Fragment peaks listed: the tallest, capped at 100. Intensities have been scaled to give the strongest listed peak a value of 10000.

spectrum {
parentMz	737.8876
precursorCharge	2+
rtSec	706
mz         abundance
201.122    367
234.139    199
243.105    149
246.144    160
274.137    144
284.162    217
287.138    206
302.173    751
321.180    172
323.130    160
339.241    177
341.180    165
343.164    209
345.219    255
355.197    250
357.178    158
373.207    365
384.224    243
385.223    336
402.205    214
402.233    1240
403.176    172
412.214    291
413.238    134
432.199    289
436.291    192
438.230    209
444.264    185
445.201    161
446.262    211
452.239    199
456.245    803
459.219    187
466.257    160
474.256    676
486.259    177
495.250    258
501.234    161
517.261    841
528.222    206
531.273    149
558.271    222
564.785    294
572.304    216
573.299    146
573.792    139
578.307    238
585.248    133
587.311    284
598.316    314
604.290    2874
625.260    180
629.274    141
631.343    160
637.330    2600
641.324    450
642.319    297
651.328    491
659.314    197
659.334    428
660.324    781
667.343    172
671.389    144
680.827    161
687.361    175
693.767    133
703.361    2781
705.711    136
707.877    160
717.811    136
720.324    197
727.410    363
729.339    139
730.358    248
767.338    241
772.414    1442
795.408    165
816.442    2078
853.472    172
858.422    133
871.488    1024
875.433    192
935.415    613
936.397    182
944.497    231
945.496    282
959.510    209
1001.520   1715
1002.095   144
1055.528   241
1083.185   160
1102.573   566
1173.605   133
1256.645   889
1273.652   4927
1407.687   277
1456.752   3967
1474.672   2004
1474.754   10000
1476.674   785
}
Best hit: TVTATGQIVSDPASK
Estimated confidence: 99%
Other possibilities: none in contention
PTMs: none
Molecular formula: C62H107N17O24
Calculated mass: 1473.7675 Da
Error: -4.6 ppm
Share of listed intensity explained: 37%
Cleavages seen: 11 of 14
From protein: Outer membrane autotransporter barrel domain protein (Amuc_0687, B2UPY9)
Species: Akkermansia muciniphila
Termini: one end was not made by the enzyme
Assigned peaks: 201.122 (b(2)), 274.137 (internal-TAT), 284.162 (b(3)-H2O), 302.173 (b(3)), 355.197 (b(4)-H2O), 373.207 (b(4)), 384.224 (y(4)-H2O), 402.233 (y(4)), 446.262 (a(5)), 456.245 (b(5)-H2O), 474.256 (b(5)), 517.261 (y(5)), 531.273 (b(6)), 578.307 (y(12)-H2O++), 587.311 (y(12)++), 604.290 (y(6)), 631.343 (a(7)), 641.324 (b(7)-H2O), 642.319 (b(7)-NH3), 659.334 (b(7)), 687.361 (y(14)++), 703.361 (y(7)), 772.414 (b(8)), 816.442 (y(8)), 853.472 (b(9)-H2O), 871.488 (b(9)), 944.497 (y(9)), 1001.520 (y(10)), 1055.528 (b(11)-H2O), 1102.573 (y(11)), 1173.605 (y(12)), 1256.645 (y(13)-H2O)

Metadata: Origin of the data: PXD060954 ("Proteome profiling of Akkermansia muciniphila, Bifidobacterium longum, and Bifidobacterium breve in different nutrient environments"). Material from Akkermansia muciniphila ATCC BAA-835 was analysed. Conditions of this sample: strain: ATCC BAA-835; treatment: monoculture; medium: BHI base medium; material: cell pellet; time: 24 h. Proteins were proteolysed with trypsin. MS used: timsTOF Pro.